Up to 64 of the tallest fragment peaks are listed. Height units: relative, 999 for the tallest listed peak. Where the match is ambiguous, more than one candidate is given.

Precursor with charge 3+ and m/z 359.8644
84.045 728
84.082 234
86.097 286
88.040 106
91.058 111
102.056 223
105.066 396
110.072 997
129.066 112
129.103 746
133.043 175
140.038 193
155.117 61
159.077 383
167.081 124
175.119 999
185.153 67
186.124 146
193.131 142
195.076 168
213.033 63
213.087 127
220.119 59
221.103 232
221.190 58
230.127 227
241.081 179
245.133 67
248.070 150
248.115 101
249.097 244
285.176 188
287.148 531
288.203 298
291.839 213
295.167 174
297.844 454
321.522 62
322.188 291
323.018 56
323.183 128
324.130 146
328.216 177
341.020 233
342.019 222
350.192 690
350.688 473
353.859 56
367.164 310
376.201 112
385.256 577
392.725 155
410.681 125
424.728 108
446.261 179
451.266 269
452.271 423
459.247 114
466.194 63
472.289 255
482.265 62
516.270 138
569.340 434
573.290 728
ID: DAHGKPSPLR (confidence 0.99)
Mods: none | Formula: C46H76N16O14 | Share of listed intensity explained: 36% | Bonds covered: 8 of 9 | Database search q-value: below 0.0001 | Protein match: site-specific DNA-methyltransferase (adenine-specific) (FRAAL6331, Q0RC73) | Location: 36-45 | Measured neutral mass: 1076.571 Da | Residues whose order the peaks leave open: G4-K5
Fragment assignments: 175.119 -> y1; 288.203 -> y2; 385.256 -> y3; 193.131 -> y3 2+; 472.289 -> y4; 569.340 -> y5; 285.176 -> y5 2+; 446.261 -> y8 2+; 297.844 -> y8 3+; 321.522 -> y9 3+; 324.130 -> b3; 88.040 -> a1; 159.077 -> a2; 353.859 -> p-H2O 3+; 323.183 -> int. HGK; 84.082 -> Imm-K-NH3; 86.097 -> Imm-L/I; 110.072 -> Imm-H

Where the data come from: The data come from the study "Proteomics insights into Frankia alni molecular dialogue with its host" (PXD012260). organism=Frankia alni ACN14a. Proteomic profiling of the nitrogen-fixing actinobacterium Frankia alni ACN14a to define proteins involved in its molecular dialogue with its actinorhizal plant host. Sample conditions: strain: ACN14a. Digestion: trypsin. Acquisition was done on Q Exactive.